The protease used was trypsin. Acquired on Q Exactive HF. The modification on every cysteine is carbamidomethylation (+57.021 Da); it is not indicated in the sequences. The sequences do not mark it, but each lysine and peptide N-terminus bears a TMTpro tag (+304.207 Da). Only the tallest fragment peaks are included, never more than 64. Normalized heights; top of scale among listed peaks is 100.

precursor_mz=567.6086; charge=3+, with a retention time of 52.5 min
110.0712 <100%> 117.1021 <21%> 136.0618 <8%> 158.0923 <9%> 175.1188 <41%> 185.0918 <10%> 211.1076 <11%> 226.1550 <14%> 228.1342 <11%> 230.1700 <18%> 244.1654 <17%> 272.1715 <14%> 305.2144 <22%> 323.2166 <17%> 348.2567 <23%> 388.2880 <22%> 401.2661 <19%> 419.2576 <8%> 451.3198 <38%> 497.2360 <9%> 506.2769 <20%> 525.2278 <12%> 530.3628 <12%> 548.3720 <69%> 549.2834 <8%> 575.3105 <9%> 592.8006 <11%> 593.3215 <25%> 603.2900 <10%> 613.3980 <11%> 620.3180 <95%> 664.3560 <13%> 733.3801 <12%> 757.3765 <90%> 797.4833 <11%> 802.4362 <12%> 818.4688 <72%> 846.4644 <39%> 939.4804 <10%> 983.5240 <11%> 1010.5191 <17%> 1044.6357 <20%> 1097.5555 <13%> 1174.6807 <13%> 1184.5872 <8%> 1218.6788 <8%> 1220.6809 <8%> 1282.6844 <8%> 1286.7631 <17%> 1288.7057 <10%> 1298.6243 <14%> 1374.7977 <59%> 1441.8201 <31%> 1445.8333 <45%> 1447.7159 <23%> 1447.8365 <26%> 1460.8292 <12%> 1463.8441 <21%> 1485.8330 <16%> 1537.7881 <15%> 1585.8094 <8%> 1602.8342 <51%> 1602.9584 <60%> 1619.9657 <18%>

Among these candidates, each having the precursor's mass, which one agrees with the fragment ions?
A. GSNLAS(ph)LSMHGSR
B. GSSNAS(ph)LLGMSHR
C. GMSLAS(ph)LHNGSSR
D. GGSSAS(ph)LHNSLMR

Choice D (GGSSAS(ph)LHNSLMR). b and y ions that find a matching peak: 1 for A, 1 for B, 1 for C and 7 for D.

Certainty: high
Peaks accounted for:
110.0712  immonium H
158.0923  y1-NH3
175.1188  y1
305.2144  cleaved tag
419.2576  b2
506.2769  y4
549.2834  b9-H3PO4^2
575.3105  b4-H2O
592.8006  b10-H3PO4^2
593.3215  b4
603.2900  y5-NH3
620.3180  y5
664.3560  b5
733.3801  b6-H3PO4
757.3765  y6
846.4644  b7-H3PO4
939.4804  y8-H3PO4
983.5240  b8-H3PO4
1010.5191  y9-H3PO4
1097.5555  b9-H3PO4
1184.5872  b10-H3PO4